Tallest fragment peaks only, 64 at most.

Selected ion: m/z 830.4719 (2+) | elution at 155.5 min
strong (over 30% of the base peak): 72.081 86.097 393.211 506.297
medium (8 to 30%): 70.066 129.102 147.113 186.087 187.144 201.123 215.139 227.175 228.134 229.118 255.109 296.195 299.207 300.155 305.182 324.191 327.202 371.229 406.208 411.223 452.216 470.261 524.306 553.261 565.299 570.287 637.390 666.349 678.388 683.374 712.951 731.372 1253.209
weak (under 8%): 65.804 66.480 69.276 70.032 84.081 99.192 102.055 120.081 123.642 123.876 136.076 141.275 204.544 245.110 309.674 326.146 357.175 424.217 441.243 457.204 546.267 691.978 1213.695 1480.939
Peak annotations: 147.113 y(1), 305.182 y(3), 452.216 y(4), 565.299 y(5), 678.388 y(6), 228.134 b(3), 327.202 b(4), 441.243 b(5), 570.287 b(6), 683.374 b(7), 129.102 y(1)-H2O, 201.123 y(2)-NH3, 424.217 b(5)-NH3, 553.261 b(6)-NH3, 666.349 b(7)-NH3, 299.207 a(4), 357.175 internal NEI, 470.261 internal NEIL, 72.081 V immonium, 84.081 K-NH3 immonium, 86.097 L/I immonium, 102.055 E immonium
Putative IDs:
1. LGGVNEILSVLLM[+15.9949]SAK (high, 99%)
PTMs: oxidation on M13
Formula: C73H130N18O23S
Theoretical neutral mass: 1658.9277 Da
Precursor error: +0.9 ppm
Share of listed intensity explained: 48%
Protein: L-fuconate dehydratase (CNAG_03599, J9VFH5)
Location: 503-518
Organism: Cryptococcus neoformans

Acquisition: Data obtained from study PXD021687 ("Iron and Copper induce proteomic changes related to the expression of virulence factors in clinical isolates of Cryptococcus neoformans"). The biological source of the sample is Cryptococcus neoformans VNI. The sample: strain: clinical isolate 2807 (VNI); material: cytoplasmic protein extract of yeast cells; medium: minimal medium. Protein cleavage by trypsin. Run on Q Exactive HF.